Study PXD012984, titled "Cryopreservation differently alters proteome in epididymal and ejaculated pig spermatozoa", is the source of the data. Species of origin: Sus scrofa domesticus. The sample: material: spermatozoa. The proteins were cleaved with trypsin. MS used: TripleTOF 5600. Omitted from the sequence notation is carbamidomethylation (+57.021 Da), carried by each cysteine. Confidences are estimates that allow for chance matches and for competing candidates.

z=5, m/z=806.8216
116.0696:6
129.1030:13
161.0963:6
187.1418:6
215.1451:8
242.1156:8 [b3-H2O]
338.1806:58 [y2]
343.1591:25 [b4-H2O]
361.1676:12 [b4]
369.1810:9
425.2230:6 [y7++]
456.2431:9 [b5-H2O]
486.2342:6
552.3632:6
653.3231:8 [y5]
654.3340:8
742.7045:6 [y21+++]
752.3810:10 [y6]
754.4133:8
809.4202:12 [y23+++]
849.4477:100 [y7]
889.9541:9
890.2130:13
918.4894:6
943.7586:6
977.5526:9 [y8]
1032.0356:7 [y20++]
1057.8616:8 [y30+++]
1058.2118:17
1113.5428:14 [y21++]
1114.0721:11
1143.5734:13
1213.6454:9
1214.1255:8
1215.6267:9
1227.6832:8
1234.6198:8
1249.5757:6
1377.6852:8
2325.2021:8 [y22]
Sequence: STATISGLKPGVDYTITVYAVTGRGDSPASSKPVSIDYR
Conf.: 90%
PTMs: none
Molecular formula: C177H285N47O60
Error: +0.5 ppm
Bonds covered: 11 of 38
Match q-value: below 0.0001
Precursor neutral mass: 4029.072 Da
Order not fixed by the main ion series: S1-T4, I5-K9, P10-I16, A20-S31, S35-D37, Y38-R39